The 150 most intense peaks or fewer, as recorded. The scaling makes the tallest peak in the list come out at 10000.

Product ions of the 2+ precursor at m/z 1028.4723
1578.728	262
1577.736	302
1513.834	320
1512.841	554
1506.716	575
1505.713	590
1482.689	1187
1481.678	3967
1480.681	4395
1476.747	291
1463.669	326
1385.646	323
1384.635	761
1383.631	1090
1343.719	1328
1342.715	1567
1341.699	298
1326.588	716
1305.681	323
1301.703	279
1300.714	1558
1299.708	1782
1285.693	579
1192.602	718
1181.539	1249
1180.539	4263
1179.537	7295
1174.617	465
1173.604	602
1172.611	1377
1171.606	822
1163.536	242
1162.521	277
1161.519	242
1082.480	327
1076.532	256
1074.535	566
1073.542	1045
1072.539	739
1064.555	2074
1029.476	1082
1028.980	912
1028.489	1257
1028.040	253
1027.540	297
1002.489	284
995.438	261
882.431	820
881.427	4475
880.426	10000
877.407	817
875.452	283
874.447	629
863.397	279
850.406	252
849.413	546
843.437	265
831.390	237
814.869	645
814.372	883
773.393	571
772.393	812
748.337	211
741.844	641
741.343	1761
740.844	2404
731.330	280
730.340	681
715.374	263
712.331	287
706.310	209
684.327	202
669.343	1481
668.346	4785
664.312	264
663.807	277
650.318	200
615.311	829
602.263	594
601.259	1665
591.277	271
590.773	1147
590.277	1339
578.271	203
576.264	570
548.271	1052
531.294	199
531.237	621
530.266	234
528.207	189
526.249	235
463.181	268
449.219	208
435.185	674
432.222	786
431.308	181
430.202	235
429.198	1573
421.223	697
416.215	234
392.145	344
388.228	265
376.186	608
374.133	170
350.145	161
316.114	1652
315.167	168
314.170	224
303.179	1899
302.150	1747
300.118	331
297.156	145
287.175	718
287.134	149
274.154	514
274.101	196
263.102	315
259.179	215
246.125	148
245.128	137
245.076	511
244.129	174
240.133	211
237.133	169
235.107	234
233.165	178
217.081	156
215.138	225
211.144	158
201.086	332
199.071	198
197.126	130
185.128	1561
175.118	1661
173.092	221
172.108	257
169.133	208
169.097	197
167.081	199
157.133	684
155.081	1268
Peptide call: LAEDFPGFPSDPDHVEQR, probability 0.99
Elemental formula: C91H130N24O31 | Calculated monoisotopic mass: 2054.9334 Da | Intensity explained: 66% | Bond coverage: 13 of 17 | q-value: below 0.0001 | From protein: PAS domain-containing protein (SPO3868, Q5LLQ4) | Protein's organism: Ruegeria pomeroyi | Neutral mass: 2054.930 Da
Peaks accounted for:
  175.118 y1
  303.179 y2
  432.222 y3
  668.346 y5
  880.426 y7
  1082.480 y9
  1179.537 y10
  590.277 y10(2+)
  663.807 y11(2+)
  1383.631 y12
  1480.681 y13
  740.844 y13(2+)
  814.372 y14(2+)
  185.128 b2
  314.170 b3
  429.198 b4
  576.264 b5
  730.340 b7
  877.407 b8
  863.397 y7-NH3
  1161.519 y10-H2O
  1162.521 y10-NH3
  712.331 b7-H2O
  157.133 a2
  548.271 a5
  849.413 a8
  155.081 int(PG)
  173.092 int(AE-CO)
  201.086 int(AE)
  217.081 int(ED-CO)
  235.107 int(DF-CO)
  237.133 int(HV)
  245.076 int(ED)
  245.128 int(FP)
  263.102 int(DF)
  300.118 int(PSD)
  302.150 int(FPG)
  316.114 int(AED)
  350.145 int(PDH)
  374.133 int(EDF-H2O)
  392.145 int(EDF)
  449.219 int(FPGF)
  463.181 int(AEDF)
  601.259 int(PGFPSD)
  706.310 int(PDHVEQ)
  430.202 b4+i
  590.773 y10(2+)+i
  591.277 y10(2+)+2i
  602.263 int(PGFPSD)+i
  664.312 y11(2+)+i
  741.343 y13(2+)+i
  741.844 y13(2+)+2i
  814.869 y14(2+)+i
  881.427 y7+i
  882.431 y7+2i
  1180.539 y10+i
  1181.539 y10+2i
  1384.635 y12+i
  1385.646 y12+2i
  1481.678 y13+i
  1482.689 y13+2i

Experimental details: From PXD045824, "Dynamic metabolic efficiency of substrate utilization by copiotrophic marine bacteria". The study's record names Alteromonas macleodii and Ruegeria pomeroyi DSS-3. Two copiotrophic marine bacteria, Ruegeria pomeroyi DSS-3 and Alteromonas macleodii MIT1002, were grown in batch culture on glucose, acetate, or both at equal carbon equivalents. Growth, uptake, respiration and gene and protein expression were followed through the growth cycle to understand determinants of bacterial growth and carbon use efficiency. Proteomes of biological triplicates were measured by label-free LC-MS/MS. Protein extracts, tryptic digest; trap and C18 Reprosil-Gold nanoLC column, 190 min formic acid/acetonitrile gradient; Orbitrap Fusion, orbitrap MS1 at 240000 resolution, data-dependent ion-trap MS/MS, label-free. Sample details: strain: DSS-3; material: cells; medium: acetate. Enzyme used for proteolysis: trypsin. MS/MS acquired on Orbitrap Fusion.